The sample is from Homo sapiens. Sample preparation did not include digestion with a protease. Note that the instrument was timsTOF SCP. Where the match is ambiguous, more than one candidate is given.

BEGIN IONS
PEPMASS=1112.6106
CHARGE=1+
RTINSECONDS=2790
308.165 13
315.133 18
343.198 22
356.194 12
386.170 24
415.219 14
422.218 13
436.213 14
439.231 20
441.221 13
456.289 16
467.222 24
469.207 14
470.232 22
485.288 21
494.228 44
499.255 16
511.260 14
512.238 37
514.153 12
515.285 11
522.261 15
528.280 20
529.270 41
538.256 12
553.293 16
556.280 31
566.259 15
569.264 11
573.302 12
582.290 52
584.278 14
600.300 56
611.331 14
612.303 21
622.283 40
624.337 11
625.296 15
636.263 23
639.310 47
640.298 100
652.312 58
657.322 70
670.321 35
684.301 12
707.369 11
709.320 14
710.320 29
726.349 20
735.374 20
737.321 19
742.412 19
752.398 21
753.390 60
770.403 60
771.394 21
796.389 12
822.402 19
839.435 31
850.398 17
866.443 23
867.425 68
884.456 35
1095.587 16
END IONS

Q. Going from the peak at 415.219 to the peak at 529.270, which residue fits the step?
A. With a residue mass of 114.043, asparagine (N) matches the gap of 114.051.

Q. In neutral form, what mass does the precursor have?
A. First m/z − 1.00728, then × 1: 1111.603 Da.

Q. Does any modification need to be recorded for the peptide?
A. Modifications to report: none.

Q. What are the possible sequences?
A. TLAENAGLNPI (confidence 99%)

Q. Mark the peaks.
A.
315.13	int(AEN)
343.20	y3
356.19	int(NAGL)
386.17	int(AENA)
415.22	b4
456.29	y4
511.26	b5-18
512.24	b5-17
529.27	b5
582.29	b6-18
600.30	b6
639.31	b7-18
640.30	b7-17
657.32	b7
742.41	a8
752.40	b8-18
753.39	b8-17
770.40	b8
771.39	b8+i
866.44	b9-18
867.43	b9-17
884.46	b9
1095.59	parent-17